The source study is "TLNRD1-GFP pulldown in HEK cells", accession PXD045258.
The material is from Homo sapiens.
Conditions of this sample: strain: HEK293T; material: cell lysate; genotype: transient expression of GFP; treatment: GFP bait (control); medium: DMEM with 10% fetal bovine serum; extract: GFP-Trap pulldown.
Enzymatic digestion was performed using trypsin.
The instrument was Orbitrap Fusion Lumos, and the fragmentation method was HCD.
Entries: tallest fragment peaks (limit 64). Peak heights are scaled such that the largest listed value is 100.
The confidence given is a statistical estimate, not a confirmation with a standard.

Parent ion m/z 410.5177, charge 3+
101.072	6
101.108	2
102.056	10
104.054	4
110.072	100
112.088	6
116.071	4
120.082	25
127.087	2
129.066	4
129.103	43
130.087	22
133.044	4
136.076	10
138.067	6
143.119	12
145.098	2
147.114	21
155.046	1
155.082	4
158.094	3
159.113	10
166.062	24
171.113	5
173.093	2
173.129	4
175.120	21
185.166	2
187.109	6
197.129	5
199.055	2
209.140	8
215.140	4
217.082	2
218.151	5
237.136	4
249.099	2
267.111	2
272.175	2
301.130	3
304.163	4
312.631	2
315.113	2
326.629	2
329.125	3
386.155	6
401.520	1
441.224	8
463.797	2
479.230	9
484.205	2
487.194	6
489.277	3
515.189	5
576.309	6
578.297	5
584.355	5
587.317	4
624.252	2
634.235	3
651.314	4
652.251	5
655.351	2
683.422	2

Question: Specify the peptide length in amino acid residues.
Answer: It contains 10 residues.

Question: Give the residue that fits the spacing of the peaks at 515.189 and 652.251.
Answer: Gap 137.062: histidine (H), residue mass 137.059.

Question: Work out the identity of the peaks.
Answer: 147.114 -> y1, 218.151 -> y2, 479.230 -> y4, 578.297 -> y5, 166.062 -> b1, 329.125 -> b2, 515.189 -> b4, 652.251 -> b5, 326.629 -> b5^2, 129.103 -> y1-18, 130.087 -> y1-17, 634.235 -> b5-18, 138.067 -> a1, 301.130 -> a2, 487.194 -> a4, 624.252 -> a5, 145.098 -> int TA-28, 155.082 -> int TA-18, 173.093 -> int TA, 209.140 -> int HV-28, 237.136 -> int HV, 249.099 -> int EH-18, 267.111 -> int EH, 101.108 -> immonium K, 102.056 -> immonium E, 110.072 -> immonium H, 133.044 -> immonium C(cam), 136.076 -> immonium Y

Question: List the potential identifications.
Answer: (+27.99)-HYGEHVC(+57.02)TAK
Estimated confidence: fairly high
Close rivals: none

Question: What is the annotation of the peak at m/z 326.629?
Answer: The annotation at m/z 326.629 is b5^2, which stands for the first 5 residues (HYGEH), charge 2+.